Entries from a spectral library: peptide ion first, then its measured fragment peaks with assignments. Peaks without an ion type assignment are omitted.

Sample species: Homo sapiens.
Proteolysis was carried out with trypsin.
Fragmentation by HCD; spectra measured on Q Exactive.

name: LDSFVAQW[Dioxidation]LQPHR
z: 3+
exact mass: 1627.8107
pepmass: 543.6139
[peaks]
110.0719 7 imm H
120.0814 49 imm F
175.1193 39 y1+
201.1239 30 a2+
207.1129 28 SF-CO internal
229.1184 39 b2+
235.1086 29 SF internal
312.1768 7 y2+
316.1535 7 b3+
332.1239 19 DSF-H2O internal
334.1771 10 SFV internal
350.1371 10 DSF internal
409.2303 100 y3+
418.1691 13 AQW[Dioxidation] internal
534.2708 14 y8++
537.2883 24 y4+
650.3691 16 y5+
851.4272 9 y6-NH3+
868.4374 31 y6+
996.4987 20 y7+
1067.5397 44 y8+
1166.5958 12 y9+
Probability correct: 0.90

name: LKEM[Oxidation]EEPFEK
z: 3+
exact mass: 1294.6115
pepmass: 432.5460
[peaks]
120.0811 17 imm F
129.1026 100 y1-H2O+
130.0867 18 y1-NH3+
147.1127 36 y1+
242.1855 6 b2+
258.1451 22 y2-H2O+
260.6416 22 y4++
276.1567 18 y2+
324.1556 6 b5++
374.1708 17 EPF internal
423.2234 14 y3+
520.2778 73 y4+
582.7661 7 y9-H2O++
591.7682 21 y9++
631.3071 8 y5-H2O+
647.3093 14 b5+
Probability correct: 0.99

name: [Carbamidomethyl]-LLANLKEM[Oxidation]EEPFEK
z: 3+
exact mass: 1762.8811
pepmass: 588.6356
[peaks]
129.1025 16 y1-H2O+
130.0863 5 y1-NH3+
143.1181 100 a1+
147.1133 9 y1+
185.1280 2 LA internal
186.0877 13 AN internal
200.1390 3 NL-CO internal
217.1334 3 PF-CO internal
228.1349 2 NL internal
242.1862 3 LK internal
245.1292 2 PF internal
256.2021 58 a2+
258.1458 5 y2-H2O+
276.1554 7 y2+
284.1960 8 b2+
299.1713 10 LAN internal
374.1726 4 EPF internal
412.2558 2 LANL internal
423.2231 2 y3+
520.2770 24 y4+
559.7700 3 y9-CH4SO++
591.7706 8 y9++
616.3138 3 y10-CH4SO++
631.3099 2 y5-H2O+
648.3136 9 y10++
673.3350 2 y11-CH4SO++
696.8187 1 y11-NH3++
705.3348 7 y11++
708.8544 15 y12-CH4SO++
731.8445 2 y12-H2O++
732.3427 3 y12-NH3++
740.8536 31 y12++
765.3995 7 y13-CH4SO++
778.3644 3 y6+
797.3942 13 y13++
861.3991 4 y7-CH4SO+
925.3940 5 y7+
990.4376 9 y8-CH4SO+
1054.4417 11 y8+
1118.5358 3 y9-CH4SO+
1182.5406 5 y9+
1295.6176 2 y10+
Probability correct: 0.85

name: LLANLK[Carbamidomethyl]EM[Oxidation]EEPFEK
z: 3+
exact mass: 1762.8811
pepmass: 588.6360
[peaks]
120.0811 3 imm F
129.1025 19 y1-H2O+
130.0867 10 y1-NH3+
147.1133 17 y1+
185.1279 4 LA internal
186.0874 16 AN internal
199.1808 100 a2+
217.1344 7 PF-CO internal
227.1756 35 b2+
245.1285 4 PF internal
258.1446 11 y2-H2O+
276.1556 11 y2+
298.2120 3 b3+
299.1714 9 LAN internal
374.1731 9 EPF internal
423.2230 5 y3+
502.2641 4 y4-H2O+
520.2765 35 y4+
620.2796 4 y9++
631.3098 3 y5-H2O+
649.3165 6 y5+
733.8445 6 y11++
760.8406 3 y12-NH3++
761.3442 4 y12-NH3++ M+1
769.3636 21 y12++
778.3596 4 y6+
925.3951 3 y7+
990.4351 4 y8-CH4SO+
1054.4449 6 y8+
Probability correct: 0.85
Lower-ranked matches: LLANLKE[Carbamidomethyl]M[Oxidation]EEPFEK, 0.05